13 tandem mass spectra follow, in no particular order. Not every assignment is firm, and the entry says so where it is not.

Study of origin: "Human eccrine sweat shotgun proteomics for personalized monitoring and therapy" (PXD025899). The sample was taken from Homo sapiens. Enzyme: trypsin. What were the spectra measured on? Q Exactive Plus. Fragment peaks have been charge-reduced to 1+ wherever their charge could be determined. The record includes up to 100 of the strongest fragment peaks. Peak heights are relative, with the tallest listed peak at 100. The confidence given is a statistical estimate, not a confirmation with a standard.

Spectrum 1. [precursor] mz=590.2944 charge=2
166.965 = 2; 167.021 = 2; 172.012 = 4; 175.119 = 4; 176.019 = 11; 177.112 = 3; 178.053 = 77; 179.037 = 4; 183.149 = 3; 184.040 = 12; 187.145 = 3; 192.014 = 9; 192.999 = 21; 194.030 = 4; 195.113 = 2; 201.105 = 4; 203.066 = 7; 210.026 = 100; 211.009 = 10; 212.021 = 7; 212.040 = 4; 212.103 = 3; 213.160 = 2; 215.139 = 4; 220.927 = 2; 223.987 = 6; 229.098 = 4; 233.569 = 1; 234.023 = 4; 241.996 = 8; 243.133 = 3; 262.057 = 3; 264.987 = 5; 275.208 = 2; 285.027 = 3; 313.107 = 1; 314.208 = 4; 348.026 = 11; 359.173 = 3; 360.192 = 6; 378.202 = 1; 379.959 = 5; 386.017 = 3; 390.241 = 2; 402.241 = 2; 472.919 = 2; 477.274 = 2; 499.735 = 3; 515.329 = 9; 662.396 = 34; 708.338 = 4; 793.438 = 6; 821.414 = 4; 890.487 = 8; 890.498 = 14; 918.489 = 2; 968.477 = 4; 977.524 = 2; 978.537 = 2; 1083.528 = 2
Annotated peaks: y5 = 662.396 | y4 = 515.329 | y7 = 890.487 | b2 = 203.066 | y6 = 793.438 | y1 = 175.119 | y3 = 402.241 | y8 = 977.524
Sequence: SDSPMFIINR [highly likely]
Molecular formula: C51H82N14O16S; Intensity explained: 15%; Termini: one end was not made by the enzyme; Order not fixed by the main ion series: S1-D2, I8-N9

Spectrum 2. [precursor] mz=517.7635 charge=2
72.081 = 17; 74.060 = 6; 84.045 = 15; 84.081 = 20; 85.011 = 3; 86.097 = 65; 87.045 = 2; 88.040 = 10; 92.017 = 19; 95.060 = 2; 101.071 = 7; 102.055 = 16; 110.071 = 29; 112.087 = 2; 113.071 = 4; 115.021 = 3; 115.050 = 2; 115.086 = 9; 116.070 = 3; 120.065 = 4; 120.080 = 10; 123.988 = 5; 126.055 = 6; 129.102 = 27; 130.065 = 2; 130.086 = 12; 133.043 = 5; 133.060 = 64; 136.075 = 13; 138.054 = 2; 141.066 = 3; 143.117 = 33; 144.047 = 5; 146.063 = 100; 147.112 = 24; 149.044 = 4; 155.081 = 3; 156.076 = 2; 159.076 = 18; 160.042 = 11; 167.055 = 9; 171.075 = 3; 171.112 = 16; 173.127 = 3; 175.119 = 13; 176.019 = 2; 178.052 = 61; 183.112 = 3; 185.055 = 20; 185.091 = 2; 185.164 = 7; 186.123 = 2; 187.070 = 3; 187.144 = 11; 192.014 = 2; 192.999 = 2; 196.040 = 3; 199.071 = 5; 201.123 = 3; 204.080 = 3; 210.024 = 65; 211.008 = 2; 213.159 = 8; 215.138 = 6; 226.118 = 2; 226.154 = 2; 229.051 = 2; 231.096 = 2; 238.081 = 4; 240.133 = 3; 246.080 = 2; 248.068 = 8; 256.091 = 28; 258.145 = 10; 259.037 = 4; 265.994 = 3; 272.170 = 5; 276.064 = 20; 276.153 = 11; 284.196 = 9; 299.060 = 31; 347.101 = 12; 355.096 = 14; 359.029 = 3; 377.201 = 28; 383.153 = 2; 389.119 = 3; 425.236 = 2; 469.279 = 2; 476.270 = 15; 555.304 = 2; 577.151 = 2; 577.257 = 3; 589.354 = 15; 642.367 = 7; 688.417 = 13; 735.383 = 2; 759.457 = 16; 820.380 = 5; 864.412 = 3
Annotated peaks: imm L/I = 86.097 | y3 = 377.201 | y1-H2O = 129.102 | y1 = 147.112 | b2 = 276.064 | imm K-NH3 = 84.081 | imm V = 72.081 | y7 = 759.457 | y4 = 476.270 | y5 = 589.354 | y6 = 688.417 | b3 = 347.101 | y1-NH3 = 130.086 | y2 = 276.153 | y2-H2O = 258.145 | a1 = 88.040 | internal AVI = 284.196 | a2 = 248.068 | imm T = 74.060 | imm C(cam) = 133.043
Sequence: DC(cam)AVIVTQ(deam)K [almost certain]
Molecular formula: C43H75N11O16S; Intensity explained: 30%; Order not fixed by the main ion series: D1-C2

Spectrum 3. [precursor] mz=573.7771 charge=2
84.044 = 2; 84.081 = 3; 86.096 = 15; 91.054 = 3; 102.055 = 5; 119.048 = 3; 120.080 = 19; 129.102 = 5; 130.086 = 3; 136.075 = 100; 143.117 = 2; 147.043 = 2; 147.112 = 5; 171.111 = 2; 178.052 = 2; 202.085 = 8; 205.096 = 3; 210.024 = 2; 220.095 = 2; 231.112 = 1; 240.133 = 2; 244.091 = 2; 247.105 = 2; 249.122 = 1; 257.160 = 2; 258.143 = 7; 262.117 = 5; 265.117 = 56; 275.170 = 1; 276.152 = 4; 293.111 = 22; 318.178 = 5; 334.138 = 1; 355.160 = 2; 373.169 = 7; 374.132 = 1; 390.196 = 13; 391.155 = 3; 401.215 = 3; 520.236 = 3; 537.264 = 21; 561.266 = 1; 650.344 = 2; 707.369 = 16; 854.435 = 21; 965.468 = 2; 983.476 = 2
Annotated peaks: imm Y = 136.075 | a2 = 265.117 | b2 = 293.111 | y4 = 537.264 | y7 = 854.435 | imm F = 120.080 | y6 = 707.369 | imm L/I = 86.096 | y3 = 390.196 | y2-NH3 = 258.143 | y3-NH3 = 373.169 | internal FGI = 318.178 | imm E = 102.055 | y1-H2O = 129.102 | y1 = 147.112 | imm K-NH3 = 84.081 | y4-NH3 = 520.236 | y1-NH3 = 130.086 | internal FG = 205.096 | y8 = 983.476 | imm E-H2O = 84.044 | y2-H2O = 257.160 | y8-H2O = 965.468 | internal N(deam)Q = 244.091 | internal GI-CO = 143.117 | internal GI = 171.111 | y5 = 650.344 | internal EFG = 334.138 | y2 = 275.170
Sequence: YEFGIFN(deam)QK [more likely than not]; else YEFGIFNQ(deam)K [less likely]
The doubt is over which residue is modified.

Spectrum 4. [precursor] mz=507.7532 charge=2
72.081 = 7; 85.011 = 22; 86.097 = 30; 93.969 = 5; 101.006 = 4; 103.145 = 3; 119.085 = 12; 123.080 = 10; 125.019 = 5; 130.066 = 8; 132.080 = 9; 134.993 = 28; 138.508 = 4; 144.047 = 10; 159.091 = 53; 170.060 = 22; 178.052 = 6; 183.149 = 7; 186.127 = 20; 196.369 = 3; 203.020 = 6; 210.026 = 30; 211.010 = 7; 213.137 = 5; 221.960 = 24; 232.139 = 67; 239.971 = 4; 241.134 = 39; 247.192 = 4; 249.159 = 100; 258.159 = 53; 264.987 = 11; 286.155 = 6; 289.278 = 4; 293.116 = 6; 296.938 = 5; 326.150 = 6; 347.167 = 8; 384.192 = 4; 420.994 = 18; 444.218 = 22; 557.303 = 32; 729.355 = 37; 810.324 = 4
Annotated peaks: y2 = 232.139 | imm W = 159.091 | a2 = 258.159 | y7 = 729.355 | y5 = 557.303 | imm L/I = 86.097 | y4 = 444.218 | y3 = 347.167 | imm V = 72.081 | b2 = 286.155
Sequence: WVGDLPN(deam)GR [almost certain]
Molecular formula: C45H67N13O14; Intensity explained: 41%; Order not fixed by the main ion series: W1-V2, G3-D4, G8-R9

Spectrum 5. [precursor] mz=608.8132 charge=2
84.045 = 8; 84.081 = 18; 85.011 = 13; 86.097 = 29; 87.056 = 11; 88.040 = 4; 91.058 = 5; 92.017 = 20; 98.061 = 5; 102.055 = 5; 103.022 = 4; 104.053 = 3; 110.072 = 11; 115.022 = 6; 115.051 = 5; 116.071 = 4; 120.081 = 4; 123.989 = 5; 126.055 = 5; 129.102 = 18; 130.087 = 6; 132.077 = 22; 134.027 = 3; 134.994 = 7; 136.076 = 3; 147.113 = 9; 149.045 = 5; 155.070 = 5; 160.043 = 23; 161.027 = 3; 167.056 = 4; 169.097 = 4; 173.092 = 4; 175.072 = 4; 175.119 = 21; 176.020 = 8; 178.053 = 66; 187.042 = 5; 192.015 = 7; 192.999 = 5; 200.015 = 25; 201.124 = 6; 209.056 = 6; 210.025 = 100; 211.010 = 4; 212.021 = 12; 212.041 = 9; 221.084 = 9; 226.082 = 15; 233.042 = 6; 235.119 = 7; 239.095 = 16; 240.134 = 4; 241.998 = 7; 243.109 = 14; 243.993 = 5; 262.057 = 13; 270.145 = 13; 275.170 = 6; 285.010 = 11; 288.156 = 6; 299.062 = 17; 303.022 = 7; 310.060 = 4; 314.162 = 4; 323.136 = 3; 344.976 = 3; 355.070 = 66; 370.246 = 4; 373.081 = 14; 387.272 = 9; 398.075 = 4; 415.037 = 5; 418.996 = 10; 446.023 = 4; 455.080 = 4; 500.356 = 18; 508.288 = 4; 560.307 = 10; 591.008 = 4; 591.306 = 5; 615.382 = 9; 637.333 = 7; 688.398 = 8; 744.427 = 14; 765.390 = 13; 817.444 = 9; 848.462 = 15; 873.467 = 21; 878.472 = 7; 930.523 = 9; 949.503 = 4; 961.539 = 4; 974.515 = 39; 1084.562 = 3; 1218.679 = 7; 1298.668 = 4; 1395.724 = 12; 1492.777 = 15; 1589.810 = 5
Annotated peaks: y8 = 974.515 | imm L/I = 86.097 | y1 = 175.119 | y7 = 873.467 | y4 = 500.356 | b2-NH3 = 226.082 | y6 = 744.427 | b2 = 243.109 | a1 = 87.056 | y5 = 615.382 | y3 = 387.272 | imm E-H2O = 84.045 | imm E = 102.055 | imm D = 88.040 | y3-NH3 = 370.246 | y9-H2O = 1084.562
Sequence: NQTEEDILVR [almost certain]
Molecular formula: C50H85N15O20; Intensity explained: 20%; Termini: one end was not made by the enzyme; Order not fixed by the main ion series: N1-Q2, L8-V9

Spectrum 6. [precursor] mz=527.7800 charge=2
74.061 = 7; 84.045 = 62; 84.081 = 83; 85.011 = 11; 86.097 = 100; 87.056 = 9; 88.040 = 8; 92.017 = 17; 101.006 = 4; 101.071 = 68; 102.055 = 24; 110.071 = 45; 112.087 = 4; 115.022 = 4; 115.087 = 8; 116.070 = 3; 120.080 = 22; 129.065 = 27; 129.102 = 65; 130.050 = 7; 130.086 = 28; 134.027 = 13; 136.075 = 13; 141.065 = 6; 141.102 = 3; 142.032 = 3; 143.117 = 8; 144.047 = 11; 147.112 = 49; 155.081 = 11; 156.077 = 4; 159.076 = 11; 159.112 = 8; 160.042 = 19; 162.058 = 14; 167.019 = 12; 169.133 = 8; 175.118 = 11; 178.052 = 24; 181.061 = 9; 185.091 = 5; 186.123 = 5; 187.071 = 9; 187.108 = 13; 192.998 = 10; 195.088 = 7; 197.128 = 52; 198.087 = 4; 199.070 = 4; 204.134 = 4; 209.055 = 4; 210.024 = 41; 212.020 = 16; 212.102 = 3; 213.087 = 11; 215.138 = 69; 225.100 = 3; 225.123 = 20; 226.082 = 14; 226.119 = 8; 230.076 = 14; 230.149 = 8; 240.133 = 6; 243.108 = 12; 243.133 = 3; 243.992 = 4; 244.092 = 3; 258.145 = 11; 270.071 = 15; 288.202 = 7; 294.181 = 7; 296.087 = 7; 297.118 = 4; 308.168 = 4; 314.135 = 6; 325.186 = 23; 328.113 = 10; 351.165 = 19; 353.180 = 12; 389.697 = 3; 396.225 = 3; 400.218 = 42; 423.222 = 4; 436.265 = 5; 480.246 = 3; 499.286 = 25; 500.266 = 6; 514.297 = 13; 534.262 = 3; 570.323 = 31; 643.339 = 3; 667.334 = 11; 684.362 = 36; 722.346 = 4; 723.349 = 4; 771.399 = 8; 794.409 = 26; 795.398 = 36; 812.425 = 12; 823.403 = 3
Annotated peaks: imm L/I = 86.097 | imm K-NH3 = 84.081 | a2 = 215.138 | imm Q = 101.071 | y1-H2O = 129.102 | imm E-H2O = 84.045 | y1 = 147.112 | y4 = 400.218 | y7 = 684.362 | y8-NH3 = 795.398 | y6 = 570.323 | y1-NH3 = 130.086 | y5 = 499.286 | a1 = 102.055 | b2-H2O = 225.123 | y8 = 812.425 | b3-H2O = 353.180 | y7-NH3 = 667.334 | imm N = 87.056 | b2 = 243.133
Sequence: EIQNAVN(-nh3)GVK [more likely than not]

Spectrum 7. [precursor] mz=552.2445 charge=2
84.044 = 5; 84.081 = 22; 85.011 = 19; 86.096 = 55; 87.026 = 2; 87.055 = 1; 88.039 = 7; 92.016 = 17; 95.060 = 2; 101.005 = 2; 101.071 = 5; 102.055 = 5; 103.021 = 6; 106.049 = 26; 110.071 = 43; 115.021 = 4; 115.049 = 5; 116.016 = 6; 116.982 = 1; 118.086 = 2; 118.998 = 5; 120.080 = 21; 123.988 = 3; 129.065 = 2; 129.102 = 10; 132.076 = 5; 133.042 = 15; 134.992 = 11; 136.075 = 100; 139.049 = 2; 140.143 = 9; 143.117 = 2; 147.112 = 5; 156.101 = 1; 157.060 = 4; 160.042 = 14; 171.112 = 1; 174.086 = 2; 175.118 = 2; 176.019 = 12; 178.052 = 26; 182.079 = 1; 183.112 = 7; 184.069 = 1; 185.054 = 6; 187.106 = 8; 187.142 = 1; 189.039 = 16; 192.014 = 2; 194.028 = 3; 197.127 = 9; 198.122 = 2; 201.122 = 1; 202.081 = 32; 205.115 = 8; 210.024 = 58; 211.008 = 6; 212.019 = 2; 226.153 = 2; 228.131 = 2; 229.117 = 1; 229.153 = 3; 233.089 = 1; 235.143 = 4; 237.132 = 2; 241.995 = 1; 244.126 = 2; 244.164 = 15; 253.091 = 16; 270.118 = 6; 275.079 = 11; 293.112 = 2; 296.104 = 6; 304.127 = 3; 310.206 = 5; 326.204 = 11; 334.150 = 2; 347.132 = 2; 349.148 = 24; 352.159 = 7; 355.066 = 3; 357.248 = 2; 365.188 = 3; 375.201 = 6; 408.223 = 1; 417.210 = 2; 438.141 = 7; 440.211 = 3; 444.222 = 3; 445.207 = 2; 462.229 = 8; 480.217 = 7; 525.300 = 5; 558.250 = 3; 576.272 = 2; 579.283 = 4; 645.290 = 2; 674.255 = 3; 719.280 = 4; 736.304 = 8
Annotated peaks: imm Y = 136.075 | imm L/I = 86.096 | b2 = 202.081 | y1 = 106.049 | b3 = 349.148 | imm F = 120.080 | imm C(cam) = 133.042 | y2 = 205.115 | b4 = 462.229 | y2-H2O = 187.106 | b6 = 736.304 | internal NC(cam)Y = 438.141 | y1-H2O = 88.039 | internal NFL = 375.201 | b2-NH3 = 185.054 | b6-NH3 = 719.280 | b4-H2O = 444.222 | b5 = 576.272 | b4-NH3 = 445.207 | a2 = 174.086 | imm N = 87.055 | b2-H2O = 184.069
Sequence: SNFLNC(cam)YVS [almost certain]
Molecular formula: C48H70N12O16S; Intensity explained: 40%; Termini: one end was not made by the enzyme; Order not fixed by the main ion series: S1-N2

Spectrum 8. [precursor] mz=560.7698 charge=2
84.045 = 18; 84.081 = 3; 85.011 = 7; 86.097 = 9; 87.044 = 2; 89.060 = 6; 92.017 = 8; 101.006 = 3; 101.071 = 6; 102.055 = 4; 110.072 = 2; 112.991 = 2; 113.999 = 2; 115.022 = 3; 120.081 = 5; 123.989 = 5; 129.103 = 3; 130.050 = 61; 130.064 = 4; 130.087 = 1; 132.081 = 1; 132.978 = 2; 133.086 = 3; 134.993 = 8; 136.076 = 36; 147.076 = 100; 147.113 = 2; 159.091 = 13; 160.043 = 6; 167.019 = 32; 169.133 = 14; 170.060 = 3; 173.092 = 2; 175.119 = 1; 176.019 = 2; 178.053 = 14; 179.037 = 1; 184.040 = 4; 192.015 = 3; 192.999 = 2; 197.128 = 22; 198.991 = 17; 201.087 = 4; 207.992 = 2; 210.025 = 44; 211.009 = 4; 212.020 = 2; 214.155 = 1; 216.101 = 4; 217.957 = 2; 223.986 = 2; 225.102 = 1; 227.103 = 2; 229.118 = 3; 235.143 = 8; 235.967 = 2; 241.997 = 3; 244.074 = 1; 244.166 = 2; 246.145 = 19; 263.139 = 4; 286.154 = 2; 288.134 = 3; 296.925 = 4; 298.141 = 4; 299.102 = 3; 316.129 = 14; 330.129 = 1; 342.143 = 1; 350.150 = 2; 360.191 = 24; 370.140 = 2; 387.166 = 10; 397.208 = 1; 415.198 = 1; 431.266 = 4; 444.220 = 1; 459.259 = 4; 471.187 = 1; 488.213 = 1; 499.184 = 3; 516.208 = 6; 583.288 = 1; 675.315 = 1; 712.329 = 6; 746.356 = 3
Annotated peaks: y1 = 147.076 | y1-NH3 = 130.050 | imm Y = 136.076 | internal PVY = 360.191 | internal PV = 197.128 | y2 = 246.145 | imm E-H2O = 84.045 | internal PV-CO = 169.133 | b2 = 316.129 | imm W = 159.091 | b3 = 387.166 | internal VY-CO = 235.143 | imm Q = 101.071 | b4 = 516.208 | b6 = 712.329 | imm E = 102.055 | internal PVYV = 459.259 | internal VY = 263.139 | internal AEP = 298.141 | internal EA = 201.087 | y2-NH3 = 229.118 | a2 = 288.134 | internal EA-CO = 173.092 | internal EP = 227.103 | internal AEPV = 397.208 | internal EAE = 330.129 | a4 = 488.213
Sequence: WEAEPVYVQ [almost certain]
Molecular formula: C53H73N11O16; Intensity explained: 59%; Termini: one end was not made by the enzyme; Order not fixed by the main ion series: W1-E2, P5-V6

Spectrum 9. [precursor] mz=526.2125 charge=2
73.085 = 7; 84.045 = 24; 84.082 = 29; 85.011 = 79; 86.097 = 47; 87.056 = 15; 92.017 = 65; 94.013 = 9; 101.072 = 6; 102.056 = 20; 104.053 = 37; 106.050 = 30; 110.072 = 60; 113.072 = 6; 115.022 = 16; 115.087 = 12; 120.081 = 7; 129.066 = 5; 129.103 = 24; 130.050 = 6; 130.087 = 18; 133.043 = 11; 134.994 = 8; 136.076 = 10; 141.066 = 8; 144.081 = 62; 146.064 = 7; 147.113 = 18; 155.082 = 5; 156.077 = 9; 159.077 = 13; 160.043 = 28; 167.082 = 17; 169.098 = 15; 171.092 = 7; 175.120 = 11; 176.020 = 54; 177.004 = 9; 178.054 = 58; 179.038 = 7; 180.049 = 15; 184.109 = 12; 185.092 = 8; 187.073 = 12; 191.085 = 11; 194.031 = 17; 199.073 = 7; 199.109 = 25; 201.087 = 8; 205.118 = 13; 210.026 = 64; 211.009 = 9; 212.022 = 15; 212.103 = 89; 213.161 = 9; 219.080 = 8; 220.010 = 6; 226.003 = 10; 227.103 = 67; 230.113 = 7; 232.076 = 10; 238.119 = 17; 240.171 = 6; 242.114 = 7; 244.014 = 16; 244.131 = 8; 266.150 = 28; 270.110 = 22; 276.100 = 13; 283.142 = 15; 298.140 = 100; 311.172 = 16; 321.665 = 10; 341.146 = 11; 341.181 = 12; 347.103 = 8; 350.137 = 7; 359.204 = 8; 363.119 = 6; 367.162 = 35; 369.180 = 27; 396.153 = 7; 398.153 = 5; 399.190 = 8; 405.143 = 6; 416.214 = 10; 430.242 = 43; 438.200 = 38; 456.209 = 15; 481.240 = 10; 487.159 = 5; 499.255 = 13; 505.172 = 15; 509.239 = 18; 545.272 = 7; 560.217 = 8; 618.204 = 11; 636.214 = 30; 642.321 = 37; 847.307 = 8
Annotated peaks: imm M = 104.053 | y1 = 106.050 | b6 = 636.214 | imm E-H2O = 84.045 | imm E = 102.056 | imm N = 87.056 | y2 = 205.118 | b3 = 276.100 | imm C(cam) = 133.043 | a2 = 191.085 | b6-H2O = 618.204 | y4 = 416.214 | y4-NH3 = 399.190 | b8 = 847.307 | b2 = 219.080 | b4 = 405.143
Sequence: MSGEC(cam)APNVS [more likely than not]

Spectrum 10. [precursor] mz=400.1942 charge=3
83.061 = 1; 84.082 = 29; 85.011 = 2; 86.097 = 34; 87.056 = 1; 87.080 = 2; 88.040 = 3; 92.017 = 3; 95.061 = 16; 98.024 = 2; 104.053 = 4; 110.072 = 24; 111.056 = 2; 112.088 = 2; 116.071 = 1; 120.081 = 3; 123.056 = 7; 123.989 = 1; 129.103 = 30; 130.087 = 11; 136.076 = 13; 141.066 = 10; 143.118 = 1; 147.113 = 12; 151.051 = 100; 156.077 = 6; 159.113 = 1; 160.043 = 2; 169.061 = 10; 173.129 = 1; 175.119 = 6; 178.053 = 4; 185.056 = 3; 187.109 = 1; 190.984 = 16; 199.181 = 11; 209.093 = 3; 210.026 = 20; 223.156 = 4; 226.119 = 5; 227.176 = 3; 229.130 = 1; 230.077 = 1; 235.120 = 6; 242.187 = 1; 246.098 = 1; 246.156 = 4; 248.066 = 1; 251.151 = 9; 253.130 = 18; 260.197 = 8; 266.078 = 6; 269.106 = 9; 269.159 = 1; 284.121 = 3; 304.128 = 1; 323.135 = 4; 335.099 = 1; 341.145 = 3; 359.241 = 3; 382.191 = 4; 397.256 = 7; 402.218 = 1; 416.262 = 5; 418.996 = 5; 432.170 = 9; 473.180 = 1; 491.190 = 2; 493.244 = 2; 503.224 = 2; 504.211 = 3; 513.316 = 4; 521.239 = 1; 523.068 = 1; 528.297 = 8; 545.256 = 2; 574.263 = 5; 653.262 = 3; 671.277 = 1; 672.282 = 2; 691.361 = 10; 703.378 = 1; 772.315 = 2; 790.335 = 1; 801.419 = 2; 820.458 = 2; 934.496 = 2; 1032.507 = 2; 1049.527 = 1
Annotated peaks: imm L/I = 86.097 | y1-H2O = 129.103 | imm K-NH3 = 84.082 | imm H = 110.072 | imm Y = 136.076 | y1 = 147.113 | y1-NH3 = 130.087 | y5 = 691.361 | internal YMH = 432.170 | y2 = 260.197 | y4 = 528.297 | y3 = 397.256 | b3 = 266.078 | internal MHL = 382.191 | imm M = 104.053 | b6-H2O = 653.262 | internal YMHL = 545.256 | b2-H2O = 111.056 | b5-NH3 = 491.190 | imm N = 87.056 | b3-H2O = 248.066 | b6 = 671.277 | b5-NH3^2 = 246.098 | y2-H2O = 242.187
Sequence: AGDNKYMHLK plus a sodium ion in place of a proton (+21.982 Da), site not determined [highly likely]

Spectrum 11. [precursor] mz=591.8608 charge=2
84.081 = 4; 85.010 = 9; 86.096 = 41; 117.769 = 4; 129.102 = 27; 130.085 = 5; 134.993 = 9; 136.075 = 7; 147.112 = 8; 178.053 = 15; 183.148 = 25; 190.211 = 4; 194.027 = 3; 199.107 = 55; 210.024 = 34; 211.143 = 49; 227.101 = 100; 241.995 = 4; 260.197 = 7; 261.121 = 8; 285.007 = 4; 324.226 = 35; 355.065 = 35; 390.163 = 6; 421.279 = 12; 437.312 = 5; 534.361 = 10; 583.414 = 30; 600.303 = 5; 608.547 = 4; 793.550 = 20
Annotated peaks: b2 = 227.101 | a2 = 199.107 | internal PL = 211.143 | imm L/I = 86.096 | internal LPL = 324.226 | y5 = 583.414 | y1-H2O = 129.102 | internal PL-CO = 183.148 | y7 = 793.550 | internal PLPL = 421.279 | internal PLPLI = 534.361 | internal YP = 261.121 | y1 = 147.112 | imm Y = 136.075 | y2 = 260.197 | b3 = 390.163 | y1-NH3 = 130.085 | internal LPLI = 437.312 | b5 = 600.303 | imm K-NH3 = 84.081
Sequence: PEYPLPLIIK [almost certain]
Molecular formula: C59H95N11O14; Intensity explained: 79%; Termini: one end was not made by the enzyme; Order not fixed by the main ion series: P1-E2, P4-L5, P6-I8

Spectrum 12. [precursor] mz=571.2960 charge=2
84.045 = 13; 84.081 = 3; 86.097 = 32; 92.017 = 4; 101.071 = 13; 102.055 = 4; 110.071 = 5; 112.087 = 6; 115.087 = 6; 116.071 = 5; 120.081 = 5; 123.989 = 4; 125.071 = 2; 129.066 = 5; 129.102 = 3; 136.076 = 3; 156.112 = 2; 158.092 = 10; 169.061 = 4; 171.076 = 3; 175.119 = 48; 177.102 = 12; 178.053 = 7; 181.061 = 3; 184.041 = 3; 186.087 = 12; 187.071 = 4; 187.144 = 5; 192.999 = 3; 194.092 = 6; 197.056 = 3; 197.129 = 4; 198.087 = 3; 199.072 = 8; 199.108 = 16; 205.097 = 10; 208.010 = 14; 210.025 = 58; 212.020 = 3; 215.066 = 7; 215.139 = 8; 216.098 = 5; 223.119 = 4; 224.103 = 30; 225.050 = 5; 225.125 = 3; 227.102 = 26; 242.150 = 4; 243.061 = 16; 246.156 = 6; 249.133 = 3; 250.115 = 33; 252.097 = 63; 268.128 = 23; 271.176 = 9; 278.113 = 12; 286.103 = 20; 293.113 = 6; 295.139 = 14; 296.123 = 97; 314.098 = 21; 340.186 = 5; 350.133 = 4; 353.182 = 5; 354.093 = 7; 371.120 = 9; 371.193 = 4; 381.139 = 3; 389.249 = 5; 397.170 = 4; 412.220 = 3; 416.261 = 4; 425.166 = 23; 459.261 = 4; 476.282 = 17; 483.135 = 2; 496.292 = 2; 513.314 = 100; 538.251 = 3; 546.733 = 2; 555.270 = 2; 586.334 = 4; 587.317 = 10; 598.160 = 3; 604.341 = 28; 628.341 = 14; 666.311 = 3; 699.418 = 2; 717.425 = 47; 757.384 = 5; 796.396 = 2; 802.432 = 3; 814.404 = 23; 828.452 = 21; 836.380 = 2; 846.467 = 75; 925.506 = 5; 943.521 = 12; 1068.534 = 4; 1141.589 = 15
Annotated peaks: b3 = 296.123 | y7 = 846.467 | y1 = 175.119 | y6 = 717.425 | imm L/I = 86.097 | y5 = 604.341 | internal PE = 227.102 | b4 = 425.166 | a3 = 268.128 | y7-H2O = 828.452 | y4 = 476.282 | internal PE-CO = 199.108 | precursor = 1141.589 | imm E-H2O = 84.045 | imm Q = 101.071 | y8 = 943.521 | b3-H2O = 278.113 | y5-NH3 = 587.317 | y1-NH3 = 158.092 | y2-NH3 = 271.176 | internal TL = 215.139 | b2 = 199.072 | imm R-NH3 = 112.087 | internal EIQ-H2O = 353.182 | internal PEI = 340.186 | internal TL-CO = 187.144 | y3 = 389.249 | internal QS = 216.098 | y8-H2O = 925.506 | y5-H2O = 586.334 | internal IQ = 242.150 | internal TL-H2O = 197.129 | imm E = 102.055 | a4 = 397.170 | internal EIQ = 371.193 | a2 = 171.076 | b5 = 538.251 | b6 = 666.311 | internal QS-H2O = 198.087 | b2-H2O = 181.061 | y6-H2O = 699.418 | b8-H2O = 836.380
Sequence: TN(-nh3)PEIQSTLR [more likely than not]

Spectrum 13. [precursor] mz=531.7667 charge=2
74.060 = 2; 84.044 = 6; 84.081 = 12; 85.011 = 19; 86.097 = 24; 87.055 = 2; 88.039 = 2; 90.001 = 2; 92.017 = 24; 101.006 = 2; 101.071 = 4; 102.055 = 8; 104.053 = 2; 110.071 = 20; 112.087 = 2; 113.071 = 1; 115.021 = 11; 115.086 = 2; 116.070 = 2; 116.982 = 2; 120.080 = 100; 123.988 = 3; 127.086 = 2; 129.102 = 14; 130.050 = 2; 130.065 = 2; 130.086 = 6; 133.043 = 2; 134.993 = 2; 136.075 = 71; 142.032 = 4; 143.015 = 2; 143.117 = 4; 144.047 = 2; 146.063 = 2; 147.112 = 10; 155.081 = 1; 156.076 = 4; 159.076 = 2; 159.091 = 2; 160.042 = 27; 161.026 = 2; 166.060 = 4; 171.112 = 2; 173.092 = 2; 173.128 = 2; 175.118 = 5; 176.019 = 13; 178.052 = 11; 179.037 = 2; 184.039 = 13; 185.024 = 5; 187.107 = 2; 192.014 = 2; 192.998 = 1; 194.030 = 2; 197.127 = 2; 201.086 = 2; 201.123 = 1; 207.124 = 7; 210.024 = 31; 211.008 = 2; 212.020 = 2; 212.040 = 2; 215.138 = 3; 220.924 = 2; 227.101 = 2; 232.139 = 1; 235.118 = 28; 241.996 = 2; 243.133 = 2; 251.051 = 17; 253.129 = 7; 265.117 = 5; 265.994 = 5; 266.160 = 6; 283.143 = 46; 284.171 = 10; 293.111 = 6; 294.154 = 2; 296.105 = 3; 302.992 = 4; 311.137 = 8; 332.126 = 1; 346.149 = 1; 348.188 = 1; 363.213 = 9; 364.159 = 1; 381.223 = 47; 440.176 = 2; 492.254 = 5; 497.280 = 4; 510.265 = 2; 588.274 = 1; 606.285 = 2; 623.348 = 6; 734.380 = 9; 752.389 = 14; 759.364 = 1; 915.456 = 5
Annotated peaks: imm F = 120.080 | imm Y = 136.075 | y3 = 381.223 | a2 = 283.143 | internal PH = 235.118 | imm L/I = 86.097 | imm H = 110.071 | y6 = 752.389 | y1-H2O = 129.102 | imm K-NH3 = 84.081 | y2 = 284.171 | y1 = 147.112 | y3-H2O = 363.213 | y6-H2O = 734.380 | b2 = 311.137 | imm E = 102.055 | internal PH-CO = 207.124 | imm E-H2O = 84.044 | y5 = 623.348 | y2-H2O = 266.160 | internal YE = 293.111 | y1-NH3 = 130.086 | y4-H2O = 492.254 | internal YE-CO = 265.117 | y7 = 915.456 | internal EL-CO = 215.138 | internal EP = 227.101 | y4 = 510.265 | b3 = 440.176 | internal EL = 243.133 | internal EPH-H2O = 346.149 | internal EPH = 364.159
Sequence: FYELEPHK [almost certain]
Molecular formula: C51H71N11O14; Intensity explained: 62%; Termini: one end was not made by the enzyme; Order not fixed by the main ion series: none